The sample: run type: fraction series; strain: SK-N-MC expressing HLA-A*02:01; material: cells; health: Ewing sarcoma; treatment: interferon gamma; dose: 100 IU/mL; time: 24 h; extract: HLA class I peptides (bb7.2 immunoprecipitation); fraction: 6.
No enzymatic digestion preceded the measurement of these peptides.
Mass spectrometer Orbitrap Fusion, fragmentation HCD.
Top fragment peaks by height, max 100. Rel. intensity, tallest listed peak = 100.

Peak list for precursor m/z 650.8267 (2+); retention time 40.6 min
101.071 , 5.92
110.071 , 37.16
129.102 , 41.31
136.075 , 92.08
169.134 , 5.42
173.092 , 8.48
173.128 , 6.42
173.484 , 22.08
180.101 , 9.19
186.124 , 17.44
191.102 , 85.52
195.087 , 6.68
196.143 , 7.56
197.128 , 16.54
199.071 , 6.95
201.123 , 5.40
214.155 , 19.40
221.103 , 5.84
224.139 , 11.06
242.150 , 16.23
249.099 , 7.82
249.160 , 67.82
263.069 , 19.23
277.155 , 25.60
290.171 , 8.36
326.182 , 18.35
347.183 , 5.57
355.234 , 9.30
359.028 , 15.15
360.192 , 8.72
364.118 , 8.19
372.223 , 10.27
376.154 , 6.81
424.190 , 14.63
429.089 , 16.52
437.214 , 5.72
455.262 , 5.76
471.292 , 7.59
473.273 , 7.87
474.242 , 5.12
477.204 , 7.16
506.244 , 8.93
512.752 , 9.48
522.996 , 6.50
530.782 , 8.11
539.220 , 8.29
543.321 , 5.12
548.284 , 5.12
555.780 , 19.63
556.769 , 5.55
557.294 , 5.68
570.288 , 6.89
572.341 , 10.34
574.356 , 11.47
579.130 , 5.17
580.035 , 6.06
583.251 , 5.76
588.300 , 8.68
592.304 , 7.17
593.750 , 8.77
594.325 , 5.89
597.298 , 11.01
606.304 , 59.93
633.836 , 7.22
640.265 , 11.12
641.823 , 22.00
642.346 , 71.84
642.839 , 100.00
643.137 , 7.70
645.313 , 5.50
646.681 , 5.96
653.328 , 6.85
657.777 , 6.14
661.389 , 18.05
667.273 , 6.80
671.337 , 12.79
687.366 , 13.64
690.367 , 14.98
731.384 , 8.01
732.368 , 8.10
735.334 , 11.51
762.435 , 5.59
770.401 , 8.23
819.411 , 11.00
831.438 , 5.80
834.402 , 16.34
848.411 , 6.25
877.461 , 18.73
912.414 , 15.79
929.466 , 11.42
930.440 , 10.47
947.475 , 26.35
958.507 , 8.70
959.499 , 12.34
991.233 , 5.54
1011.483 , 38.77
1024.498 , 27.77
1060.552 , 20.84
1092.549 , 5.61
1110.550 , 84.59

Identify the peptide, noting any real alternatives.
* YLM(+15.99)DTSGKVVTA (prob. 99%)

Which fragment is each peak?
191.102 is y2 +TA; 290.171 is y3 +V; 574.356 is y6 +GKV; 661.389 is y7 +S; 762.435 is y8 +T; 877.461 is y9 +D; 1024.498 is y10 +M(+15.99); 512.752 is y10++; 277.155 is b2 +YL; 424.190 is b3 +M(+15.99); 539.220 is b4 +D; 640.265 is b5 +T; 912.414 is b8 +SGK; 1011.483 is b9 +V; 506.244 is b9++; 1110.550 is b10 +V; 555.780 is b10++; 606.304 is b11++ +T; 173.092 is y2-H2O; 360.192 is b3-CH4SO; 848.411 is b8-CH4SO; 1092.549 is b10-H2O; 597.298 is b11-H2O++; 249.160 is a2; 641.823 is parent-H2O++; 173.128 is int. VT-CO; 186.124 is int. GK; 201.123 is int. VT; 263.069 is int. M(+15.99)D; 364.118 is int. M(+15.99)DT; 372.223 is int. SGKV; 376.154 is int. LM(+15.99)D; 477.204 is int. LM(+15.99)DT; 136.075 is immonium Y